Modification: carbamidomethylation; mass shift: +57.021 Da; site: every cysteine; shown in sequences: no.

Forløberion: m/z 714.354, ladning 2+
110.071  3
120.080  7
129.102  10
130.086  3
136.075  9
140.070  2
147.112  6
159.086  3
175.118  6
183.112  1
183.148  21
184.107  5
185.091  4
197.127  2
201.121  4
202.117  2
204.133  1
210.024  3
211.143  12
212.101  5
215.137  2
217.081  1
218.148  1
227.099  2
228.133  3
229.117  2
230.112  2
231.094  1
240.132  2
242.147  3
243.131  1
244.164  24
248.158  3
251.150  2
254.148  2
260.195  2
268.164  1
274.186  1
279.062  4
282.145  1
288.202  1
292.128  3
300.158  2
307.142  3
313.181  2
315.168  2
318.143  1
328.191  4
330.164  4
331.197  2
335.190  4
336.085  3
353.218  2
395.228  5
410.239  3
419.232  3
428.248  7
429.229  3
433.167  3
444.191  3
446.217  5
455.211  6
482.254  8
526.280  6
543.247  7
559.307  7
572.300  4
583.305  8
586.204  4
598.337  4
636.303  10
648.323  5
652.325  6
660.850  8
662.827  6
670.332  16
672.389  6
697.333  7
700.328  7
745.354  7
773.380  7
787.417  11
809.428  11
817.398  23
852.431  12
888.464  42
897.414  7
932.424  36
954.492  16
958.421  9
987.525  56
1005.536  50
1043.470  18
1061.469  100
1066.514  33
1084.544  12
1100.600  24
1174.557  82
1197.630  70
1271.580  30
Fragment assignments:
m/z 147.112: y1 +K
m/z 248.158: y2 +T
m/z 335.190: y3 +S
m/z 482.254: y4 +F
m/z 583.305: y5 +T
m/z 670.332: y6 +S
m/z 817.398: y7 +F
m/z 932.424: y8 +D
m/z 1061.469: y9 +E
m/z 1174.557: y10 +L
m/z 1271.580: y11 +P
m/z 636.303: y11²⁺
m/z 254.148: b3 +GVP
m/z 130.086: y1-NH3
m/z 652.325: y6-H2O
m/z 1043.470: y9-H2O
m/z 129.102: a2
m/z 455.211: internal PLED
m/z 120.080: imm F
Sequences that fit:
1. GVPLEDFSTFSTK: 99%
Elemental formula: C65H98N14O22
Theoretical neutral mass: 1426.6980 Da
Observed mass: 1426.693 Da
Residues the ladder does not order: G1-V2

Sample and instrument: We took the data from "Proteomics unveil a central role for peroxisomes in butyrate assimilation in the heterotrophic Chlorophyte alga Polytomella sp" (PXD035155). Sample: Polytomella sp. SAG 198.80. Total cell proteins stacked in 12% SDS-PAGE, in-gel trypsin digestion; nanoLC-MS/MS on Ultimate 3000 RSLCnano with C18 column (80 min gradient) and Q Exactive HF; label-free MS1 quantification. Cleavage enzyme: trypsin. Acquisition was done on Q Exactive HF.